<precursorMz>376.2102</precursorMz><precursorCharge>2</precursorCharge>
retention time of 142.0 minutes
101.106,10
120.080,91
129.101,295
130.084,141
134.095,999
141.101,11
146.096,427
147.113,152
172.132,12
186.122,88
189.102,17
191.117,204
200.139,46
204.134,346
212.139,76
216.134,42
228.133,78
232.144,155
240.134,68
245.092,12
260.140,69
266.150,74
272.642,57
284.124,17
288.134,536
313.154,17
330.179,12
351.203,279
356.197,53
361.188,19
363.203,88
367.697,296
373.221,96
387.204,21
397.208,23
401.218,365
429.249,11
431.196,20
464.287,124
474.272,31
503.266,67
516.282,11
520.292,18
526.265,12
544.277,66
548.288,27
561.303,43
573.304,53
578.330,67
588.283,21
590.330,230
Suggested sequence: KQSGFGK (confidence 75%)
Peak annotations:
mz,ion
101.106,a1
120.080,F immonium
129.101,y1-H2O
130.084,y1-NH3
147.113,y1
186.122,y2-H2O
204.134,y2
240.134,b2-NH3
351.203,y3
367.697,prec-NH3++
373.221,a4
401.218,b4
548.288,b5
588.283,b6-NH3

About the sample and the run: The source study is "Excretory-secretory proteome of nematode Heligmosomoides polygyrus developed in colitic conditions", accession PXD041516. Origin (species): Heligmosomoides polygyrus bakeri. Experimental condition: material: excretory-secretory products; time: L4 stage (6 days post infection). Protein digestion was performed with trypsin. Analysis was carried out on LTQ Orbitrap Elite.